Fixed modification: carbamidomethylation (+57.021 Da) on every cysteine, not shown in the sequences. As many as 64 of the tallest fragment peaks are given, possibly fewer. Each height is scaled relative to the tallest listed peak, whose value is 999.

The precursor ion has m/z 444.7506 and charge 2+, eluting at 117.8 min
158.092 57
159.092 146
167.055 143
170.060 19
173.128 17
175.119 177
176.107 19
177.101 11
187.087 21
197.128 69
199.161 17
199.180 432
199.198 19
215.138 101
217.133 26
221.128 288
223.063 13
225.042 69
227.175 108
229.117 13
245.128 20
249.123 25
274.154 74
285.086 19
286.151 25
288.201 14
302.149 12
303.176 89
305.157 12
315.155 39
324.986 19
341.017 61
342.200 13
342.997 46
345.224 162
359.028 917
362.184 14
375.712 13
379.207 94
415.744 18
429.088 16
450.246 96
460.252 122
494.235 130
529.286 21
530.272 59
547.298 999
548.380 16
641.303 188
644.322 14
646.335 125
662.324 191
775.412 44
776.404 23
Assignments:
158.09,y_1-NH3
175.12,y_1
199.18,a_2
217.13,internal-PF-CO
227.18,b_2
229.12,internal-LD
245.13,internal-PF
274.15,y_5++
286.15,y_3-NH3
302.15,internal-PFG
303.18,y_3
342.20,b_3
379.21,y_7-H2O++
450.25,y_4
530.27,y_5-NH3
547.30,y_5
662.32,y_6
775.41,y_7
Leading candidate: LLDPFGAR (99%)
Precursor mass error: +0.2 ppm; Protein: DUF2066 domain-containing protein (PA0946, Q9I512); Position in protein: 275-282; Organism: Pseudomonas aeruginosa; Observed mass: 887.487 Da; Order not fixed by the main ion series: G6-A7

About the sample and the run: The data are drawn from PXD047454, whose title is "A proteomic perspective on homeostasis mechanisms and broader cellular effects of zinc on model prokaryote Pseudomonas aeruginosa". The origin of the sample is Pseudomonas aeruginosa PAO1. Recorded for this sample: material: cells; medium: M9 minimal medium; time: 16 h (mid-log phase). The proteins were cleaved with trypsin. Note that the instrument was Q Exactive.